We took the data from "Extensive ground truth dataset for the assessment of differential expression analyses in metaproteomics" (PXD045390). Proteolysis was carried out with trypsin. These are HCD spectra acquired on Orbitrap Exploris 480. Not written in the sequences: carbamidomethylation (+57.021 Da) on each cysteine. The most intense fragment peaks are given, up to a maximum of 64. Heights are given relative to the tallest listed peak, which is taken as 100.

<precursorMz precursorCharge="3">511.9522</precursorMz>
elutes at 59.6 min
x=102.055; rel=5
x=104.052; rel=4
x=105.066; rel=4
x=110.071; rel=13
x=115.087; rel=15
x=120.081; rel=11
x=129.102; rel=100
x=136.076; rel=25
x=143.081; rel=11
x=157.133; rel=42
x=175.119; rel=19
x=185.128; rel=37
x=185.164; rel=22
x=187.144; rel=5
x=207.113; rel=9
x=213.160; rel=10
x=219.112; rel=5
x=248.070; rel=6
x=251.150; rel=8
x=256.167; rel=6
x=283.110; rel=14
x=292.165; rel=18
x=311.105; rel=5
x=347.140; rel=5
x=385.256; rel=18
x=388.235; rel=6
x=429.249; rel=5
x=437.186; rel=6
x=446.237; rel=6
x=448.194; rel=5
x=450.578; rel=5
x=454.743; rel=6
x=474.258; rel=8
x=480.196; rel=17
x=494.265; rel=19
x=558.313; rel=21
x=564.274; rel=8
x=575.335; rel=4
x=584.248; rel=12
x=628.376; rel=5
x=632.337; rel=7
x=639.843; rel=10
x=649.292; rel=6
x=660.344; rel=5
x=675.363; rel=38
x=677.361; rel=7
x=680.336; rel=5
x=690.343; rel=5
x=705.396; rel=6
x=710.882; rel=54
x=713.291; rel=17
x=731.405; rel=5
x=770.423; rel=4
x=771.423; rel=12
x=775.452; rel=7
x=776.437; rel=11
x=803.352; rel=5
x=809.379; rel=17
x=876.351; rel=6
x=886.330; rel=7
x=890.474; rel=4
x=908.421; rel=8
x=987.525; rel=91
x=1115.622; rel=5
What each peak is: 175.119 [y_1], 385.256 [y_3], 628.376 [y_5], 775.452 [y_6], 890.474 [y_7], 987.525 [y_8], 494.265 [y_8++], 1115.622 [y_9], 558.313 [y_9++], 639.843 [y_10++], 675.363 [y_11++], 450.578 [y_11+++], 710.882 [y_12++], 474.258 [y_12+++], 185.128 [b_2], 256.167 [b_3], 157.133 [a_2], 115.087 [int AA-CO], 143.081 [int AA], 292.165 [int YK], 120.081 [immonium F], 136.076 [immonium Y]
Peptide: IAAYKPDFDKPLR
Est. probability: 0.99
Could also be: none in contention
Elemental formula: C72H112N18O19; Bond coverage: 10 of 12; Measured neutral mass: 1532.835 Da; Stretches of unproven order: D9-K10, P11-L12